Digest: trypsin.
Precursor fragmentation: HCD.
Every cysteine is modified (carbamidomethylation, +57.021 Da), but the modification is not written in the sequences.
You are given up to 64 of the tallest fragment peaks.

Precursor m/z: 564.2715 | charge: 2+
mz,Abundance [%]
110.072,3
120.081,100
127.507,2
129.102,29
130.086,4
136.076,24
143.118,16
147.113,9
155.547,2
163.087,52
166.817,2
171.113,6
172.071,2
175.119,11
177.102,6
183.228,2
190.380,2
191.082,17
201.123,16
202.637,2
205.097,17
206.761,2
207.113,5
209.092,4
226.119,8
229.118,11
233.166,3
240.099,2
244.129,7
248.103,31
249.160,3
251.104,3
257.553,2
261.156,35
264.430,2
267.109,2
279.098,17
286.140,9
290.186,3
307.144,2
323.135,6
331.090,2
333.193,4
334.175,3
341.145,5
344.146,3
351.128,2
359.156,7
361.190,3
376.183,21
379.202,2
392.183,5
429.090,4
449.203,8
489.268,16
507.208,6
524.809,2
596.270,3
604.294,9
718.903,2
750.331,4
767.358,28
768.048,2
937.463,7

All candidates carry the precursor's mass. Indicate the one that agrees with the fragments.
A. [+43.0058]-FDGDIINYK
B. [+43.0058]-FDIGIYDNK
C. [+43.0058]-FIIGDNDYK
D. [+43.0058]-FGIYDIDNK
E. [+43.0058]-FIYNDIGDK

Candidate D.

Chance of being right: 0.99
Peak annotations: 147.113 -> y1, 261.156 -> y2, 376.183 -> y3, 489.268 -> y4, 604.294 -> y5, 767.358 -> y6, 937.463 -> y8, 191.082 -> b1, 248.103 -> b2, 361.190 -> b3, 129.102 -> y1-H2O, 130.086 -> y1-NH3, 244.129 -> y2-NH3, 359.156 -> y3-NH3, 750.331 -> y6-NH3, 163.087 -> a1, 333.193 -> a3, 143.118 -> GI-CO internal, 171.113 -> GI internal, 201.123 -> DI-CO internal, 229.118 -> DI internal, 251.104 -> YD-CO internal, 279.098 -> YD internal, 334.175 -> GIY internal, 344.146 -> DID internal, 392.183 -> IYD internal, 449.203 -> GIYD internal, 507.208 -> YDID internal, 120.081 -> imm. F, 136.076 -> imm. Y